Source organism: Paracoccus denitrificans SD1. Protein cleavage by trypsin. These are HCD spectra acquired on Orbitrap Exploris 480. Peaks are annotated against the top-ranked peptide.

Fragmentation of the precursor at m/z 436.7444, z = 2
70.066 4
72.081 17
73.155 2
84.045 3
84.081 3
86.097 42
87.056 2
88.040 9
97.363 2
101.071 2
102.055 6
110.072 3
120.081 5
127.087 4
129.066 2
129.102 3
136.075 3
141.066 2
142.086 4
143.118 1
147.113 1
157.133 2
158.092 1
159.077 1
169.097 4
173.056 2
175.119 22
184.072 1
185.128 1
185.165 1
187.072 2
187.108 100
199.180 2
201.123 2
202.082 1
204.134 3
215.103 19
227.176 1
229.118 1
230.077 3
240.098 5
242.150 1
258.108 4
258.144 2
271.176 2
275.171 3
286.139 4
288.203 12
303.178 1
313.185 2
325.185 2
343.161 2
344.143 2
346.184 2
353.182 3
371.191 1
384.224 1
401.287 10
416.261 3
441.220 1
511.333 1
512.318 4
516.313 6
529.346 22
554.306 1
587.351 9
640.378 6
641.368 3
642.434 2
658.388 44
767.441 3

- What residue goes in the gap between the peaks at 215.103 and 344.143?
  The gap amounts to 129.040; the matching residue is glutamate (E) at residue mass 129.043.

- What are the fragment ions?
  175.119 [y1] | 288.203 [y2] | 401.287 [y3] | 529.346 [y4] | 658.388 [y5] | 215.103 [b2] | 344.143 [b3] | 158.092 [y1-NH3] | 271.176 [y2-NH3] | 511.333 [y4-H2O] | 512.318 [y4-NH3] | 640.378 [y5-H2O] | 88.040 [a1] | 187.108 [a2] | 199.180 [internal-II-CO] | 201.123 [internal-VE-CO] | 227.176 [internal-II] | 229.118 [internal-VE] | 240.098 [internal-EQ-H2O] | 242.150 [internal-QI] | 258.108 [internal-EQ] | 353.182 [internal-EQI-H2O] | 371.191 [internal-EQI] | 72.081 [imm(V)] | 84.045 [imm(E-H2O)] | 86.097 [imm(L/I)] | 101.071 [imm(Q)] | 102.055 [imm(E)]

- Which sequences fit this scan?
  DVEQIIR - 85%
Probable co-eluting peptide: DGLAGALAGK (2+), giving 147.113 [y1] | 173.056 [b2] | 204.134 [y2] | 275.171 [y3] | 286.139 [b3] | 516.313 [y6] | 587.351 [y7]